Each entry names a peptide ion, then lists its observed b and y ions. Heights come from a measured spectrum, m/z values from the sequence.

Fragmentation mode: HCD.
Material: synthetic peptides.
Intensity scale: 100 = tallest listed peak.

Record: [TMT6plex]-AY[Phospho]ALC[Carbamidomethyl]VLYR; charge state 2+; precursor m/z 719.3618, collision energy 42
175.119 : 100 [y1]
301.207 : 26 [b1]
338.182 : 24 [y2]
451.266 : 22 [y3]
544.237 : 20 [b2]
550.335 : 13 [y4]
615.274 : 51 [b3]
710.365 : 17 [y5]
728.358 : 54 [b4]
823.449 : 4 [y6]
888.389 : 36 [b5]
894.487 : 9 [y7]
987.457 : 15 [b6]
1100.541 : 4 [b7]
1137.516 : 6 [y8]

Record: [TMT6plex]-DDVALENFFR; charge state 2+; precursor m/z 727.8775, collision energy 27
175.119 : 35 [y1]
322.187 : 5 [y2]
345.197 : 29 [b1]
460.224 : 100 [b2]
469.256 : 5 [y3]
559.292 : 17 [b3]
583.299 : 42 [y4]
630.330 : 20 [b4]
712.341 : 9 [y5]
743.414 : 23 [b5]
825.425 : 9 [y6]
872.456 : 40 [b6]
896.462 : 16 [y7]
986.499 : 10 [b7]
995.531 : 49 [y8]
1110.558 : 16 [y9]
1133.568 : 11 [b8]
1280.636 : 8 [b9]

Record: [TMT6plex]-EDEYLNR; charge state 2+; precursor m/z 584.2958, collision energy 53
175.119 : 66 [y1]
289.162 : 10 [y2]
359.213 : 22 [b1]
402.246 : 16 [y3]
474.240 : 100 [b2]
565.309 : 7 [y4]
603.282 : 56 [b3]
694.352 : 7 [y5]
766.346 : 6 [b4]
809.379 : 2 [y6]

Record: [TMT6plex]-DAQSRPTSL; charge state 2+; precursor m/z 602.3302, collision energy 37
132.102 : 5 [y1]
219.134 : 22 [y2]
320.182 : 6 [y3]
345.197 : 53 [b1]
394.217 : 100 [b5++]
394.717 : 26 [y7++]
416.234 : 23 [b2]
417.234 : 38 [y4]
442.743 : 2 [b6++]
493.267 : 9 [b7++]
536.783 : 25 [b8++]
544.293 : 48 [b3]
573.336 : 5 [y5]
631.325 : 18 [b4]
660.367 : 8 [y6]
787.426 : 5 [b5]
788.426 : 9 [y7]
859.463 : 49 [y8]

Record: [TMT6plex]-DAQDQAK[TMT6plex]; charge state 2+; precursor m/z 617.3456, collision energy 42
345.197 : 55 [b1]
376.276 : 52 [y1]
416.234 : 29 [b2]
447.313 : 17 [y2]
544.293 : 25 [b3]
575.371 : 60 [y3]
659.320 : 100 [b4]
690.398 : 20 [y4]
787.378 : 34 [b5]
858.415 : 18 [b6]
889.494 : 29 [y6]

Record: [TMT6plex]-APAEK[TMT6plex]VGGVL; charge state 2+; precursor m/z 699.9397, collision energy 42
132.102 : 1 [y1]
231.170 : 8 [y2]
301.207 : 100 [b1]
398.260 : 4 [b2]
401.273 : 4 [y6++]
469.297 : 6 [b3]
478.302 : 15 [b5++]
527.837 : 7 [b6++]
549.840 : 2 [y9++]
556.347 : 7 [b7++]
584.858 : 20 [b8++]
598.340 : 15 [b4]
634.392 : 5 [b9++]
801.540 : 9 [y6]
930.582 : 5 [y7]
1001.619 : 3 [y8]
1098.672 : 27 [y9]

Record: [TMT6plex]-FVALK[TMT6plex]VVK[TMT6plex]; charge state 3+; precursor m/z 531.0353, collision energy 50
376.276 : 57 [y1]
377.239 : 100 [b1]
466.339 : 3 [y4++]
475.344 : 42 [y2]
476.307 : 67 [b2]
509.347 : 17 [b5++]
522.881 : 3 [y5++]
547.344 : 82 [b3]
558.399 : 5 [y6++]
558.881 : 5 [b6++]
574.413 : 28 [y3]
607.934 : 3 [y7++]
660.428 : 32 [b4]
931.670 : 5 [y4]
1115.792 : 1 [y6]

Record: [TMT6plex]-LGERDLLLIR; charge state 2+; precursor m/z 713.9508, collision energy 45
175.119 : 100 [y1]
288.203 : 9 [y2]
343.254 : 20 [b1]
400.276 : 8 [b2]
400.727 : 33 [b5++]
401.287 : 6 [y3]
449.795 : 2 [y7++]
457.269 : 10 [b6++]
513.811 : 16 [b7++]
514.371 : 5 [y4]
529.318 : 17 [b3]
570.353 : 7 [b8++]
627.455 : 39 [y5]
685.419 : 7 [b4]
742.482 : 9 [y6]
800.446 : 14 [b5]
913.530 : 7 [b6]
1026.615 : 10 [b7]
1027.626 : 4 [y8]
1139.699 : 5 [b8]

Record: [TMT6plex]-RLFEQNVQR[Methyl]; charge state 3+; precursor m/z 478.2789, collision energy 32
189.135 : 74 [y1]
193.639 : 13 [b1++]
250.181 : 5 [b2++]
317.193 : 37 [y2]
323.716 : 11 [b3++]
329.685 : 4 [y5++]
388.237 : 51 [b4++]
416.262 : 34 [y3]
452.266 : 30 [b5++]
509.288 : 100 [b6++]
530.305 : 53 [y4]
558.822 : 43 [b7++]
622.851 : 70 [b8++]
658.363 : 42 [y5]
775.466 : 7 [b4]
787.406 : 14 [y6]
934.474 : 7 [y7]
1017.568 : 6 [b6]
1047.558 : 6 [y8]
1116.636 : 5 [b7]

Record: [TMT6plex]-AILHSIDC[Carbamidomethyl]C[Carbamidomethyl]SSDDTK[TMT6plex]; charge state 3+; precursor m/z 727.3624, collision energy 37
301.207 : 14 [b1]
332.721 : 55 [b4++]
376.237 : 59 [b5++]
376.276 : 14 [y1]
414.291 : 38 [b2]
432.779 : 4 [b6++]
477.323 : 51 [y2]
490.292 : 49 [b7++]
527.375 : 100 [b3]
570.308 : 8 [b8++]
592.350 : 26 [y3]
650.323 : 2 [b9++]
664.434 : 20 [b4]
707.377 : 18 [y4]
751.466 : 12 [b5]
794.409 : 28 [y5]
827.356 : 1 [y12++]
881.441 : 28 [y6]
979.577 : 7 [b7]
1041.472 : 10 [y7]
1139.608 : 1 [b8]
1201.503 : 8 [y8]
1316.530 : 10 [y9]
1429.614 : 2 [y10]
1516.646 : 1 [y11]

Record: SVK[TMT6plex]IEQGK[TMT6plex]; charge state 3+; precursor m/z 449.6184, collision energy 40
187.108 : 18 [b2]
188.642 : 1 [y1++]
217.152 : 4 [y2++]
272.686 : 6 [b3++]
376.276 : 37 [y1]
433.297 : 74 [y2]
544.366 : 100 [b3]
561.356 : 51 [y3]
580.874 : 9 [y6++]
657.450 : 7 [b4]
690.398 : 27 [y4]
786.492 : 3 [b5]
803.482 : 4 [y5]

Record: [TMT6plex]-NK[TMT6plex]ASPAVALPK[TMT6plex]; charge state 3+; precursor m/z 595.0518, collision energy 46
237.168 : 6 [y2++]
344.213 : 10 [b1]
351.239 : 13 [b2++]
376.276 : 35 [y1]
386.758 : 18 [b3++]
430.274 : 51 [b4++]
473.328 : 100 [y2]
478.800 : 6 [b5++]
514.319 : 57 [b6++]
563.853 : 16 [b7++]
586.413 : 7 [y3]
599.371 : 7 [b8++]
657.450 : 6 [y4]
701.471 : 6 [b2]
756.518 : 2 [y5]
772.508 : 7 [b3]
859.540 : 7 [b4]
924.608 : 1 [y7]
1027.630 : 5 [b6]
1126.698 : 3 [b7]
1197.736 : 1 [b8]